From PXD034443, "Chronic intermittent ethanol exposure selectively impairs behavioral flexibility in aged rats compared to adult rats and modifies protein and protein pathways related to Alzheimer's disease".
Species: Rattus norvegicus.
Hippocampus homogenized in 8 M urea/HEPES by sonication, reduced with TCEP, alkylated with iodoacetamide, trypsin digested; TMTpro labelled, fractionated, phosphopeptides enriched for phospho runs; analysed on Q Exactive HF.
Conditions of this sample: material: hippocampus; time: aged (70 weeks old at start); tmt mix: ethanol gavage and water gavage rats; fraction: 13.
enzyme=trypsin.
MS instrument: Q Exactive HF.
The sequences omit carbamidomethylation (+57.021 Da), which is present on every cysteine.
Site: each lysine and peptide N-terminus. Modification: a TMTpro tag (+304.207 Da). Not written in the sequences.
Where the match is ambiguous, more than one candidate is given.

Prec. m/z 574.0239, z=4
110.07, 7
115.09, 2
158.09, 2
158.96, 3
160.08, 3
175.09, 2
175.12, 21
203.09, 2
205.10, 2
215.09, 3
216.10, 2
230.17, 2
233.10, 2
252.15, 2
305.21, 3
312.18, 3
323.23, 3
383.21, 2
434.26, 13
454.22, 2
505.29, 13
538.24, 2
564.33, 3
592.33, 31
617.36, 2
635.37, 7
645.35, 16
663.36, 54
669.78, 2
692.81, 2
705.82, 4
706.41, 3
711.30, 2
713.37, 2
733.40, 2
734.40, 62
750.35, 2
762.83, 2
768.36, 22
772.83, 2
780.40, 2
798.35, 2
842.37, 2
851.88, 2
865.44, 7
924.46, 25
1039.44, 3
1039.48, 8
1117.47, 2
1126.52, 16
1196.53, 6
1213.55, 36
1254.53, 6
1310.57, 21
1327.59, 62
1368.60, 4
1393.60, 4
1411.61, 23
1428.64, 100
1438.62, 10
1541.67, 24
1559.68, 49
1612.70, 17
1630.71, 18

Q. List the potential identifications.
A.
1. EASAAMTNSSDRPCQAHR	0.99

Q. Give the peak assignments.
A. y(1) at 175.12, y(2) at 312.18, y(3) at 383.21, y(6) at 768.36, y(7) at 924.46, y(8) at 1039.48, y(9) at 1126.52, y(10) at 1213.55, y(11) at 1327.59, y(12) at 1428.64, y(13) at 1559.68, y(14) at 1630.71, b(1) at 434.26, b(2) at 505.29, b(3) at 592.33, b(4) at 663.36, b(5) at 734.40, b(6) at 865.44, y(1)-NH3 at 158.09, y(7)-NH3++ at 454.22, y(10)-NH3 at 1196.53, y(11)-NH3 at 1310.57, y(12)-NH3 at 1411.61, y(12)-H2O++ at 705.82, y(13)-H2O at 1541.67, y(14)-H2O at 1612.70, y(15)-H2O++ at 842.37, b(4)-H2O at 645.35, a(3) at 564.33, a(4) at 635.37, a(5) at 706.41, internal AM-CO at 175.09, internal AM at 203.09, internal MT-CO at 205.10, internal MT-H2O at 215.09, internal TN at 216.10, internal MT at 233.10, immonium H at 110.07, intact tag at 305.21

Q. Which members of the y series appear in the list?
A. y1, y2, y3, y6, y7, y8, y9, y10, y11, y12, y13 and y14.

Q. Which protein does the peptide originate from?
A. Spermatogenesis associated, serine-rich 2 (Spats2, A0A8I6ANK6), residues 449 to 466.

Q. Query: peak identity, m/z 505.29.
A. It is b(2) at m/z 505.29: the first 2 residues (EA), charge 1+.